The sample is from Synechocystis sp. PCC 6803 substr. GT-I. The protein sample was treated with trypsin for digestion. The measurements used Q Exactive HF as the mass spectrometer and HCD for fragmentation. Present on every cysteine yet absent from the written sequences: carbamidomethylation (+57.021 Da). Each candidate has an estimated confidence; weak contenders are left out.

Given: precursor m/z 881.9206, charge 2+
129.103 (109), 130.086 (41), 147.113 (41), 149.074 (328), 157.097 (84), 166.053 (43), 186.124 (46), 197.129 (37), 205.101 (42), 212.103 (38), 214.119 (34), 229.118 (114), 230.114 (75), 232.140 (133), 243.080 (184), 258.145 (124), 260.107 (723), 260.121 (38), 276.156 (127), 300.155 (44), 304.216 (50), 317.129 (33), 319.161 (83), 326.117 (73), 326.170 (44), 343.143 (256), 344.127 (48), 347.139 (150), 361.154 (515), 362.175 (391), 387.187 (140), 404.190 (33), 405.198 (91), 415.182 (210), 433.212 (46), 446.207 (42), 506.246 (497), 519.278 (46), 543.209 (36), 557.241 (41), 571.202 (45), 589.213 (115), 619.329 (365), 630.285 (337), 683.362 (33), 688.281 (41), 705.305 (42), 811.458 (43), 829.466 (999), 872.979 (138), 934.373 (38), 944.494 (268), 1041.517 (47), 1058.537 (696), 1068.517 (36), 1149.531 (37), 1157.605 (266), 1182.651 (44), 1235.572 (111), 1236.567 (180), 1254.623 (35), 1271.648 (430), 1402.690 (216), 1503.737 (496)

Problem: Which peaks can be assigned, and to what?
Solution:
mz,ion
129.103,y1-H2O
130.086,y1-NH3
147.113,y1
186.124,internal NV-CO
212.103,internal QT-H2O
214.119,internal NV
230.114,internal QT
243.080,b2-NH3
258.145,y2-H2O
260.107,b2
276.156,y2
326.170,internal DPI
343.143,b3-H2O
344.127,b3-NH3
347.139,internal TMN
361.154,b3
387.187,y3-H2O
405.198,y3
446.207,internal TMNV
506.246,y4
589.213,b5-NH3
619.329,y5
683.362,internal PILTEE
688.281,b6-NH3
705.305,b6
811.458,y7-H2O
829.466,y7
934.373,b8
944.494,y8
1041.517,y9-NH3
1058.537,y9
1157.605,y10
1254.623,y11-NH3
1271.648,y11
1402.690,y12
1503.737,y13

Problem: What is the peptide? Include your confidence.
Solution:
#1 MQTMNVNDPILTEEK (high, 99%)

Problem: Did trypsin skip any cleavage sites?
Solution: There are none.

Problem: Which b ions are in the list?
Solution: b2, b3, b6 and b8.

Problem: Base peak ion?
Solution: The ion y7 accounts for m/z 829.466: the last 7 residues (PILTEEK), charge 1+.